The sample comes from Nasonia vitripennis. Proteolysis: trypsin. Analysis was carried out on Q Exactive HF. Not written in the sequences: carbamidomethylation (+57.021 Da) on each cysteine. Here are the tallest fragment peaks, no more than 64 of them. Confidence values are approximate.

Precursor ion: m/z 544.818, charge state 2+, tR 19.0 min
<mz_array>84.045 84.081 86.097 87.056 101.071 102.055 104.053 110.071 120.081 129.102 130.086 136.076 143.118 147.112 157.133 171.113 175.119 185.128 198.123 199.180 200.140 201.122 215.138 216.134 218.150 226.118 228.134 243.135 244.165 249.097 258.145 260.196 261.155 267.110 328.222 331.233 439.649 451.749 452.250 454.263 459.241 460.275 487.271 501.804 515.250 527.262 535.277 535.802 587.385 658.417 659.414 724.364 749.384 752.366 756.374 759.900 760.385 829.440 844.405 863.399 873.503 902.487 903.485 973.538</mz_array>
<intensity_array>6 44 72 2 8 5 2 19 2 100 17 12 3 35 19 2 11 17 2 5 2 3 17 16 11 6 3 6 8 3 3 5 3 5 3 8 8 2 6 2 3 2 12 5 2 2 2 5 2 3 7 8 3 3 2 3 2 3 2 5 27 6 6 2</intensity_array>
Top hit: SKGGTAVEVIK - 99%
Modifications: none; Chemical formula: C47H85N13O16; Calculated mass: 1087.6237 Da; Intensity explained: 54%; Backbone bonds with an ion: 4 of 10; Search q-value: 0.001; Species: Nasonia vitripennis; Order taken from the database: S1-K2, G3-T5, A6-V9
Peak annotations: 84.045 -> E-H2O immonium, 84.081 -> K-NH3 immonium, 86.097 -> L/I immonium, 102.055 -> E immonium, 129.102 -> y(1)-H2O+, 130.086 -> y(1)-NH3+, 147.112 -> y(1)+, 198.123 -> b(2)-H2O+, 216.134 -> b(2)+, 260.196 -> y(2)+, 658.417 -> y(6)+, 829.440 -> b(9)+, 873.503 -> y(9)+